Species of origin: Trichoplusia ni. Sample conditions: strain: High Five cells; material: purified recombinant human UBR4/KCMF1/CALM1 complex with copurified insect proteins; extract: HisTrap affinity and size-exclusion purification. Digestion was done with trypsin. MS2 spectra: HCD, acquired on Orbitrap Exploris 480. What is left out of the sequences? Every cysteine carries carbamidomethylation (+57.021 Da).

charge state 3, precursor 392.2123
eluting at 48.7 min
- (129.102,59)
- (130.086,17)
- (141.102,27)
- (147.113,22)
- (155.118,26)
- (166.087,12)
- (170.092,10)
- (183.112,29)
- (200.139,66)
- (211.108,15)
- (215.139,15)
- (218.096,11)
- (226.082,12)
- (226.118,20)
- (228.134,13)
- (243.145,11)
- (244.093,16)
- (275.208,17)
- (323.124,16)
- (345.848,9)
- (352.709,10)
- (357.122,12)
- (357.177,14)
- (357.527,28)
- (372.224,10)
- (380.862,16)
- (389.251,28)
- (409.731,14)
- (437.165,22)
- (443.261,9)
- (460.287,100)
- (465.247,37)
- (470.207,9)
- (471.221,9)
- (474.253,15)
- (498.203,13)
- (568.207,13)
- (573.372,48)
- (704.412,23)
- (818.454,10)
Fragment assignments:
y1: 147.113
y2: 275.208
y3: 389.251
y4: 460.287
y5: 573.372
y6: 704.412
y6++: 352.709
y7: 818.454
y7++: 409.731
y8++: 474.253
b2: 228.134
b3: 357.177
b4: 471.221
y1-H2O: 129.102
y1-NH3: 130.086
y3-NH3: 372.224
y4-NH3: 443.261
y8-H2O++: 465.247
b2-NH3: 211.108
a2: 200.139
internal EN-H2O: 226.082
internal NK: 243.145
internal EN: 244.093
Putative peptide: NLENMLANKK, probability 99%
Calculated monoisotopic mass: 1173.6176 Da; Mass error: -2.1 ppm; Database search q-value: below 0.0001; Protein: Transcription initiation factor TFIID subunit 1 (LOC113491941, A0A7E5V9L8); Residues: 1107-1116; Taxon: Trichoplusia ni; Residues whose order the peaks leave open: N1-L2